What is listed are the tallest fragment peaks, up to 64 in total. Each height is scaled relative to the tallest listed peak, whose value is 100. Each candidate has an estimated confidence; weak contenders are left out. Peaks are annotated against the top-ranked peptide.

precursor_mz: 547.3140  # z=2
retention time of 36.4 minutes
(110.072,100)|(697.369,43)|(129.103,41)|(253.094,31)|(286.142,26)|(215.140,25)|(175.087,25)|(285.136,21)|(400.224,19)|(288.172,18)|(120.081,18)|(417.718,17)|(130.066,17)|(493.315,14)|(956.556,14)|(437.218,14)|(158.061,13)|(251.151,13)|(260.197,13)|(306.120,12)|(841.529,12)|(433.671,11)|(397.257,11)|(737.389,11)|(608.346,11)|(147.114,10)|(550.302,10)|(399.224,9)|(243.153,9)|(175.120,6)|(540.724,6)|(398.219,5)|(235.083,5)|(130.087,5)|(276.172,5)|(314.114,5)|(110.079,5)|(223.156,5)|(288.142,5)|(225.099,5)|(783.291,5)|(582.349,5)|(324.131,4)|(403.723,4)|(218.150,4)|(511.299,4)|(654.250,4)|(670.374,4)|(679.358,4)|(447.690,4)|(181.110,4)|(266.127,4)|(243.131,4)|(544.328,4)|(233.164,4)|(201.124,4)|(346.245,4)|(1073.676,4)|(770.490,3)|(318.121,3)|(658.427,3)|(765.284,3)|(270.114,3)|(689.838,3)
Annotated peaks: imm. H = 110.072, b6 = 697.369, y1-H2O = 129.103, b2 = 253.094, FH internal = 285.136, imm. F = 120.081, b7++ = 417.718, y8 = 956.556, b4 = 437.218, HL internal = 251.151, y2 = 260.197, b3-H2O = 306.120, y7 = 841.529, y3 = 397.257, y1 = 147.114, b5 = 550.302, LFH internal = 398.219, b2-H2O = 235.083, y1-NH3 = 130.087, HL-CO internal = 223.156, a2 = 225.099, b3 = 324.131, b6-H2O = 679.358, y4 = 544.328, y6 = 770.490
Peptide: HDALLFHLK 99%
Molecular formula: C52H80N14O12
Calculated monoisotopic mass: 1092.6080 Da
Error: +5.0 ppm
Source protein: Asialoglycoprotein receptor 2 (ASGR2, P07307)
Protein's organism: Homo sapiens
Neutral mass: 1092.613 Da
Stretches of unproven order: none

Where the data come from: The origin of the sample is Homo sapiens. Fragmentation | HCD.